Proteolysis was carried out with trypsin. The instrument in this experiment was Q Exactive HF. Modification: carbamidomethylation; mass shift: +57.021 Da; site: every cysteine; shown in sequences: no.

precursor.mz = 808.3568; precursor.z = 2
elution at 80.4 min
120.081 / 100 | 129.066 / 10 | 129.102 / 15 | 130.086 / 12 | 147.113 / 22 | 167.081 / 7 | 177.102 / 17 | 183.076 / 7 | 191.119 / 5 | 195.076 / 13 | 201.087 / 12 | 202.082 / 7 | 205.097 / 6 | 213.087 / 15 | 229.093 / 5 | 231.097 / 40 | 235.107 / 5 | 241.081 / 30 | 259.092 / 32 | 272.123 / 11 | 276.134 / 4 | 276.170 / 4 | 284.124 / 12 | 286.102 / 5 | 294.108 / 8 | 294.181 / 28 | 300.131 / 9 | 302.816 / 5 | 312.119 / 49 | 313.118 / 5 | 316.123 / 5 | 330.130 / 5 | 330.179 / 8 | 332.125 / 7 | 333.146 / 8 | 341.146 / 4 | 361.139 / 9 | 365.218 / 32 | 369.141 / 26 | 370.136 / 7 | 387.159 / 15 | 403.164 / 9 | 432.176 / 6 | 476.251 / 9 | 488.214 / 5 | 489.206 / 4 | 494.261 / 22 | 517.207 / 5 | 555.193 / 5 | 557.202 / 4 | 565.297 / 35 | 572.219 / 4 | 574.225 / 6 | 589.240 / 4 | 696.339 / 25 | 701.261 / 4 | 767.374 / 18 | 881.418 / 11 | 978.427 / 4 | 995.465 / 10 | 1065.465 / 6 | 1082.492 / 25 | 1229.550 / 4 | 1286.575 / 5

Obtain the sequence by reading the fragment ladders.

The precursor ion at m/z 808.3568 carries charge 2+, so its neutral mass is 1614.699 Da.

Stepping through the y ions from the C-terminus, beginning from water plus a proton (19.018):
y1 147.113: +128.095 = K
y2 294.181: +147.068 = F
y3 365.218: +71.037 = A
y4 494.261: +129.043 = E
y5 565.297: +71.036 = A
y6 696.339: +131.042 = M
y7 767.374: +71.035 = A
y8 881.418: +114.044 = N
y9 995.465: +114.047 = N
y10 1082.492: +87.027 = S
y11 1229.550: +147.058 = F
y12 1286.575: +57.025 = G
Last y ion to whole peptide (MH+): 329.13 = an open gap

b ions: N-terminus first, starting mass one proton (1.007):
b2 259.092: +258.085 = a gap consistent with E + E
b3 330.130: +71.038 = A

That gives [258.085 Da]AGFSNNAMAEAFK; these steps do not settle the rest.

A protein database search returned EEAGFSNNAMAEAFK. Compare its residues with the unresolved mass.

258.085: EE, 258.085 by calculation
Calculated mass 1614.698 Da; observed 1614.699 Da.

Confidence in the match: 99%
Peak annotations: 120.08 = F immonium; 129.07 = internal-AG; 129.10 = y1-H2O; 130.09 = y1-NH3; 147.11 = y1; 177.10 = internal-GF-CO; 183.08 = internal-EA-H2O; 201.09 = internal-EA; 202.08 = internal-SN; 205.10 = internal-GF; 229.09 = internal-NN; 231.10 = a2; 235.11 = internal-FS; 241.08 = b2-H2O; 259.09 = b2; 272.12 = internal-AEA; 276.13 = internal-AGF; 276.17 = y2-H2O; 294.18 = y2; 300.13 = internal-NNA; 312.12 = b3-H2O; 316.12 = internal-SNN; 330.13 = b3; 332.13 = internal-MAE; 365.22 = y3; 369.14 = b4-H2O; 387.16 = internal-SNNA; 403.16 = internal-AMAE; 476.25 = y4-H2O; 494.26 = y4; 565.30 = y5; 696.34 = y6; 767.37 = y7; 881.42 = y8; 978.43 = y9-NH3; 995.47 = y9; 1065.47 = y10-NH3; 1082.49 = y10; 1229.55 = y11; 1286.58 = y12